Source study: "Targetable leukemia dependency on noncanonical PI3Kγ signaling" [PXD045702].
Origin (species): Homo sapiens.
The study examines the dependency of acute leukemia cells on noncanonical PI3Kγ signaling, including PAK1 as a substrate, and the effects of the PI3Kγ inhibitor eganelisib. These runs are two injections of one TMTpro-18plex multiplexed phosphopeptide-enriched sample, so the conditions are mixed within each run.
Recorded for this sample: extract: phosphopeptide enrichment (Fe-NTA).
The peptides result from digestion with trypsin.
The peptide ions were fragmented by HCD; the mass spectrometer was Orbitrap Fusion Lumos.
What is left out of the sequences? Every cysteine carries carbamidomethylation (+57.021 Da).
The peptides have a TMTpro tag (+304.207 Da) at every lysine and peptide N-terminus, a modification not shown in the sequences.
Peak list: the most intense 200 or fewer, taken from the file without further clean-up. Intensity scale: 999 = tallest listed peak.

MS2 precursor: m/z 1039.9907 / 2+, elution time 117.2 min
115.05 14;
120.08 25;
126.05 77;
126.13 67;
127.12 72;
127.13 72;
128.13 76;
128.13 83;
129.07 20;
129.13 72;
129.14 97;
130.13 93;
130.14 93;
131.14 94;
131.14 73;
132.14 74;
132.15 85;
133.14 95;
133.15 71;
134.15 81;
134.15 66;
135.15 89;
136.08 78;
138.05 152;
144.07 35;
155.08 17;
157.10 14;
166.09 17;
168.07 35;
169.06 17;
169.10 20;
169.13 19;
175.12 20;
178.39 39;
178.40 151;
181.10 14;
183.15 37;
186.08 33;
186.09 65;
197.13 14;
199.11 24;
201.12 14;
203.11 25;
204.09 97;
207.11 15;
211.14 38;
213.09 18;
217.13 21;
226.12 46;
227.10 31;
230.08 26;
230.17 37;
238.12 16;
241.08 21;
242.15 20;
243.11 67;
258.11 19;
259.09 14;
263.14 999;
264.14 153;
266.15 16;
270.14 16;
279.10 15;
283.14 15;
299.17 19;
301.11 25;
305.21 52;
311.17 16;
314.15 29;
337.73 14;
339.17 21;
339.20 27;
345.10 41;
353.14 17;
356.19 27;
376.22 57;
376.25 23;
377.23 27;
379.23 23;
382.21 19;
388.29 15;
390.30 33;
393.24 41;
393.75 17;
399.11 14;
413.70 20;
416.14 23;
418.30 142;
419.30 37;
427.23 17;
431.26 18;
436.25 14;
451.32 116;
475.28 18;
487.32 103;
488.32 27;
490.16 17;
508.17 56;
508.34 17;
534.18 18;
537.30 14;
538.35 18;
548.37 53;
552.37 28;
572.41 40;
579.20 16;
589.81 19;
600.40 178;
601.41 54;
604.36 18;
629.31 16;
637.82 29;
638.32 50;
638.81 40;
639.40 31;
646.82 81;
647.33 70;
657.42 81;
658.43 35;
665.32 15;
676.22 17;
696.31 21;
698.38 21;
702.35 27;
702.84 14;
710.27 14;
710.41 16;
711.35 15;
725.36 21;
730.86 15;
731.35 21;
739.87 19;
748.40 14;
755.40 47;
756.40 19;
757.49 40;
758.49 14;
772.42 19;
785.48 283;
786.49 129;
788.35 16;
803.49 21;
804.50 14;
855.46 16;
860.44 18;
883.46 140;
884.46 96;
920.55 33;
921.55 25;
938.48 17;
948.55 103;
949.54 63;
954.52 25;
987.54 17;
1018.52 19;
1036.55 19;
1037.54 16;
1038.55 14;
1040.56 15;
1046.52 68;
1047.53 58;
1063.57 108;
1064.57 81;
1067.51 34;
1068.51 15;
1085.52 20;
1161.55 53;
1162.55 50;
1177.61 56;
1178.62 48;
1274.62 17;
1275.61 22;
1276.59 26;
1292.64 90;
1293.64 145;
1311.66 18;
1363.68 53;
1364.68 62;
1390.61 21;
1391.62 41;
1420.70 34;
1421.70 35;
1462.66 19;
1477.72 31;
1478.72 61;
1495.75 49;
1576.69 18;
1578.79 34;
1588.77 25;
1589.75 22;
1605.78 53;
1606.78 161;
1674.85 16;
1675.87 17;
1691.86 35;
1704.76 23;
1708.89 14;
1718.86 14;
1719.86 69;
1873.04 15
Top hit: LS(+79.97)LGQYDNDAGGQLPF
Confidence in the match: very high
Elemental formula: C83[13C]7H137N20[15N]2O32P
Monoisotopic mass: 2077.9682 Da
Share of listed intensity explained: 62%
Backbone bonds with an ion: 10 of 15
Protein: Tensin-3 (TNS3, Q68CZ2)
Location: 775-790
Species: Homo sapiens
Order not fixed by the main ion series: S2-L3, N8-D9, A10-Q13
Annotation: 166.09 y1+, 263.14 y2+, 376.22 y3+, 418.30 b1+, 698.38 b3+, 755.40 b4+, 883.46 b5+, 1046.52 b6+, 1161.55 b7+, 1390.61 b9+, 487.32 b2-H3PO4+, 600.40 b3-H3PO4+, 657.42 b4-H3PO4+, 785.48 b5-H3PO4+, 948.55 b6-H3PO4+, 1063.57 b7-H3PO4+, 1177.61 b8-H3PO4+, 1292.64 b9-H3PO4+, 1363.68 b10-H3PO4+, 1420.70 b11-H3PO4+, 1477.72 b12-H3PO4+, 1605.78 b13-H3PO4+, 1718.86 b14-H3PO4+, 390.30 a1+, 855.46 a5+, 115.05 internal-GG, 129.07 internal-AG, 183.15 internal-LP-CO, 186.09 internal-GQ, 211.14 internal-LP, 230.08 internal-DN, 242.15 internal-QL, 243.11 internal-GGQ, 279.10 internal-YD, 299.17 internal-LGQ, 301.11 internal-NDA, 314.15 internal-AGGQ, 339.20 internal-QLP, 345.10 internal-DND, 356.19 internal-GGQL, 416.14 internal-DNDA, 508.17 internal-YDND, 120.08 F immonium, 136.08 Y immonium, 305.21 intact tag, 126.13 reporter ion, 127.12 reporter ion, 127.13 reporter ion, 128.13 reporter ion, 128.13 reporter ion, 129.13 reporter ion, 129.14 reporter ion, 130.13 reporter ion, 130.14 reporter ion, 131.14 reporter ion, 131.14 reporter ion, 132.14 reporter ion, 132.15 reporter ion, 133.14 reporter ion, 133.15 reporter ion, 134.15 reporter ion, 134.15 reporter ion, 135.15 reporter ion, 264.14 y2+ M+1, 377.23 y3+ M+1, 419.30 b1+ M+1, 488.32 b2-H3PO4+ M+1, 601.41 b3-H3PO4+ M+1, 658.43 b4-H3PO4+ M+1, 756.40 b4+ M+1, 786.49 b5-H3PO4+ M+1, 884.46 b5+ M+1, 949.54 b6-H3PO4+ M+1, 1047.53 b6+ M+1, 1064.57 b7-H3PO4+ M+1, 1162.55 b7+ M+1, 1178.62 b8-H3PO4+ M+1, 1364.68 b10-H3PO4+ M+1, 1421.70 b11-H3PO4+ M+1